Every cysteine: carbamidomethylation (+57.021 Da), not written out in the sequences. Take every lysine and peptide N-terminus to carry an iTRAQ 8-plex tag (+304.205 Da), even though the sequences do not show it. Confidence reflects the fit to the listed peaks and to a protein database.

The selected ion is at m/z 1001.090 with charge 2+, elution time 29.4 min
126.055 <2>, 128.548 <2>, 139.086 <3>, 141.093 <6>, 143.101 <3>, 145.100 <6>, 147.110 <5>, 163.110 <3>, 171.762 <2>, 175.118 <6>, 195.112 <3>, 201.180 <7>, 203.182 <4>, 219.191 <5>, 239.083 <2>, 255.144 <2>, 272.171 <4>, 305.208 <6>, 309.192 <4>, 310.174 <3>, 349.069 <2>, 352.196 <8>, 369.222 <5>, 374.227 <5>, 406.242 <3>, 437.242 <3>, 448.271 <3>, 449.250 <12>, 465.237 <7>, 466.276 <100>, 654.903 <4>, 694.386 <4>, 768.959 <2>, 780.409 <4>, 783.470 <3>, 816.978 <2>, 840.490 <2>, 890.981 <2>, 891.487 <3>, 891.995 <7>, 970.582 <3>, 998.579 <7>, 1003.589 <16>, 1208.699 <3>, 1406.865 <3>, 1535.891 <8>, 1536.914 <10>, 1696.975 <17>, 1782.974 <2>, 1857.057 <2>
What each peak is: y1 +R 175.12 | y2 +P 272.17 | y3 +P 369.22 | y4 +P 466.28 | y6 +VE 694.39 | y9 +PIV 1003.59 | y11 +TK 1536.91 | y11^2+ 768.96 | b1 +C 465.24 | b3 +TK 998.58 | b5 +PI 1208.70 | b7 +VV 1406.87 | b8 +E 1535.89 | b9^2+ +P 816.98 | y2-NH3 255.14 | y3-NH3 352.20 | y4-NH3 449.25 | a1 437.24 | a3 970.58 | int(PP) 195.11
Plausible peptides: {"CTKPIVVEPPPR": "confident"}
Mods: only the fixed ones
Chemical formula: C76[13C]14H153N23[15N]2O23S
Monoisotopic mass: 2000.1702 Da
Bond coverage: 9 of 11
Organism: Penaeus vannamei
Observed mass: 2000.165 Da

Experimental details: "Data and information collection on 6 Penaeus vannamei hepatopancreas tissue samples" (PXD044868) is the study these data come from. The sample originates from Penaeus vannamei. Sample details: material: hepatopancreas; treatment: white spot syndrome virus infection; time: 12 h post infection. Enzyme: trypsin. Spectrometer: Q Exactive HF.